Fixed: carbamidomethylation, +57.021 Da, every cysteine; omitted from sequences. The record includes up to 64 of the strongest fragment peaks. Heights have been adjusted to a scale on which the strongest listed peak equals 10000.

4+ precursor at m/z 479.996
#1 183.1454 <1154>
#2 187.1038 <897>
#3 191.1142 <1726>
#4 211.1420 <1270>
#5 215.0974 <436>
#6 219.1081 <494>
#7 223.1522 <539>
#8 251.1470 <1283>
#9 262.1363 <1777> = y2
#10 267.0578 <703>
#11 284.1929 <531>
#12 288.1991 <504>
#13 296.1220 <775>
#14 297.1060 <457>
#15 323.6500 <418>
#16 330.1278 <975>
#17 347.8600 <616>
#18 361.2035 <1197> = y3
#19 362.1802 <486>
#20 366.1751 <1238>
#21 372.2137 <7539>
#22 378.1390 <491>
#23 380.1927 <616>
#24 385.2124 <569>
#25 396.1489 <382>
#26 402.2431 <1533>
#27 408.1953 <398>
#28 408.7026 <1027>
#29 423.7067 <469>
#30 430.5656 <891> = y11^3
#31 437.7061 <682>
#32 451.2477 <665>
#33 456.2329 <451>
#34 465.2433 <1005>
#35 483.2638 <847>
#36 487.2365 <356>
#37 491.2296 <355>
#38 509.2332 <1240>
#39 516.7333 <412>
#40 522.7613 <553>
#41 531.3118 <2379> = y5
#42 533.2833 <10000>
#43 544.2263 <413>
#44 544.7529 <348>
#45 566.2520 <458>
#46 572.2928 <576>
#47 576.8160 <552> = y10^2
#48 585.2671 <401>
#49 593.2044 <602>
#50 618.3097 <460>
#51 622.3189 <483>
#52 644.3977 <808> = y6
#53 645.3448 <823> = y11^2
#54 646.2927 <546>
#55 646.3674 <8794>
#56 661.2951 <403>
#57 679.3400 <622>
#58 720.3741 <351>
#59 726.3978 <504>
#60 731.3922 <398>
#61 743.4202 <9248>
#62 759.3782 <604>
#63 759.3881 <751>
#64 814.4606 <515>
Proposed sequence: NADVDIHLEEHLGIVDK [fairly high, 90%]
Mods: none
Formula: C83H133N23O29
Calculated monoisotopic mass: 1915.9640 Da
Share of listed intensity explained: 11%
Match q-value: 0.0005
Source protein: Major capsid protein (gp32, A9J7B7)
Measured neutral mass: 1915.955 Da
Order not fixed by the main ion series: N1-I6, L8-H11, G13-I14, D16-K17

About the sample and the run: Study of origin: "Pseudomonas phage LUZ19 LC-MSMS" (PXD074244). In terms of species, the sample is from Pseudomonas phage LUZ19. Cleavage enzyme: trypsin. MS used: impact II.